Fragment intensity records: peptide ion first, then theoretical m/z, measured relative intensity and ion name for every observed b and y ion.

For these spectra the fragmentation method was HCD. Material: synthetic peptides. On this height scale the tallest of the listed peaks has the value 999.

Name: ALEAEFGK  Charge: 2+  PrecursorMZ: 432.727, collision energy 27
  680.325[999] y(6)
  185.128[391] b(2)
  551.282[355] y(5)
  351.203[242] y(3)
  204.134[144] y(2)
  480.245[78] y(4)
  397.208[64] y(7)^2+
  793.409[53] y(7)
  314.171[37] b(3)
  147.113[25] y(1)
  385.208[7] b(4)
  340.666[2] y(6)^2+
  514.251[1] b(5)
  276.145[1] y(5)^2+
  240.626[1] y(4)^2+

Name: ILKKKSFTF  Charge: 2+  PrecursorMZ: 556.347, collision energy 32
  885.519[999] y(7)
  499.805[678] y(8)^2+
  757.424[604] y(6)
  443.263[552] y(7)^2+
  473.808[322] b(8)^2+
  267.134[272] y(2)
  629.329[248] y(5)
  227.175[237] b(2)
  166.086[225] y(1)
  998.603[200] y(8)
  242.186[121] b(4)^2+
  845.561[115] b(7)
  423.284[56] b(7)^2+
  946.608[48] b(8)
  611.460[38] b(5)
  698.492[32] b(6)
  355.270[24] b(3)
  414.202[19] y(3)
  501.234[11] y(4)

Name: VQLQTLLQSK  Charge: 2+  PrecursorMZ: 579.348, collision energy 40
  228.134[999] b(2)
  147.113[470] y(1)
  475.287[377] y(4)
  234.145[373] y(2)
  362.203[315] y(3)
  689.419[274] y(6)
  930.562[190] y(8)
  588.372[162] y(5)
  817.478[146] y(7)
  341.218[80] b(3)

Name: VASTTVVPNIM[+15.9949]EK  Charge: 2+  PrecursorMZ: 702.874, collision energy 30
  747.371[999] y(6)
  846.439[491] y(7)
  147.113[298] y(1)
  171.113[258] b(2)
  945.507[225] y(8)
  258.145[133] b(3)
  1046.555[131] y(9)
  423.191[118] y(3)
  460.240[83] b(5)
  1147.603[71] y(10)
  559.309[64] b(6)
  374.189[45] y(6)^2+

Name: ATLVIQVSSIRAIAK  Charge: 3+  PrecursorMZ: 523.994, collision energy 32
  593.369[999] y(11)^2+
  642.904[682] y(12)^2+
  699.446[442] y(13)^2+
  536.827[435] y(10)^2+
  845.520[306] y(8)
  944.589[266] y(9)
  147.113[240] y(1)
  173.092[208] b(2)
  472.798[129] y(9)^2+
  218.150[104] y(2)
  1072.647[96] y(10)
  385.245[81] b(4)
  286.176[75] b(3)
  758.488[68] y(7)
  423.264[68] y(8)^2+
  749.969[34] y(14)^2+
  584.856[30] b(11)^2+
  558.372[29] y(5)
  1185.731[25] y(11)
  379.748[14] y(7)^2+
  498.329[13] b(5)

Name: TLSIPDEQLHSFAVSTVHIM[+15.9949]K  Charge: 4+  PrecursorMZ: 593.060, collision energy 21
  652.328[999] y(17)^3+
  719.033[286] y(19)^3+
  977.988[199] y(17)^2+
  215.139[177] b(2)
  690.023[82] y(18)^3+
  302.171[49] b(3)
  415.255[17] b(4)
  567.793[17] b(10)^2+
  831.439[15] y(7)
  581.635[14] y(15)^3+
  929.462[10] y(16)^2+
  544.291[9] y(4)
  147.113[8] y(1)

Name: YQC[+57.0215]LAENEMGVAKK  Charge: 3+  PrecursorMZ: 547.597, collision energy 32
  502.335[999] y(5)
  633.375[710] y(6)
  292.129[661] b(2)
  1076.541[581] y(10)
  675.331[532] y(12)^2+
  346.245[383] y(3)
  876.461[361] y(8)
  452.160[337] b(3)
  1005.503[330] y(9)
  762.418[277] y(7)
  275.208[268] y(2)
  595.316[238] y(11)^2+
  636.281[220] b(5)
  147.113[215] y(1)
  565.244[204] b(4)
  538.774[158] y(10)^2+
  445.313[130] y(4)
  438.734[129] y(8)^2+
  765.324[126] b(6)
  503.255[71] y(9)^2+
  879.367[61] b(7)
  1189.625[59] y(11)
  317.191[55] y(6)^2+
  1008.409[44] b(8)